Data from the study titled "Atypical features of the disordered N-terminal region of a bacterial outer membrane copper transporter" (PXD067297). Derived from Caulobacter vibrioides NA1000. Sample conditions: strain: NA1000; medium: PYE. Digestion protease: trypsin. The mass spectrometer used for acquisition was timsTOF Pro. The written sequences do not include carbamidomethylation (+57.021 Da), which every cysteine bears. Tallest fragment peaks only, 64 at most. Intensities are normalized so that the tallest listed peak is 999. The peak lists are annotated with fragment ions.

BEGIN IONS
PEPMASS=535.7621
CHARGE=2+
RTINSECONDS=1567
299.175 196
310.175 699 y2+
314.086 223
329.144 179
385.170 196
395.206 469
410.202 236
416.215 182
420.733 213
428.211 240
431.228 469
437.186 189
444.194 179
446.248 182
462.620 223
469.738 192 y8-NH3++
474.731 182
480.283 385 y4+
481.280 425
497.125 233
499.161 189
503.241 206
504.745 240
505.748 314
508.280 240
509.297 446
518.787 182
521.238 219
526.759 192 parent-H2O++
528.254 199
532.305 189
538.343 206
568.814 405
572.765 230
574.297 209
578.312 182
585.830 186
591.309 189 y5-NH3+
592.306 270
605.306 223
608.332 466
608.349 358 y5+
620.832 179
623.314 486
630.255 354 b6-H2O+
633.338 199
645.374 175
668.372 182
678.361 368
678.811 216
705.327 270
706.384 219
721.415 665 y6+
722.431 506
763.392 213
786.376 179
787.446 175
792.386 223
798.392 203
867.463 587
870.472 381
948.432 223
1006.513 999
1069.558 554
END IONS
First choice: DSM[Oxidation]LQGLYK, high
Modified residues: oxidation on M3
Share of listed intensity explained: 16%
Protein match: CheE protein (cheE, A0A0H3C6W4)
Position in protein: 139-147
Neutral mass: 1069.510 Da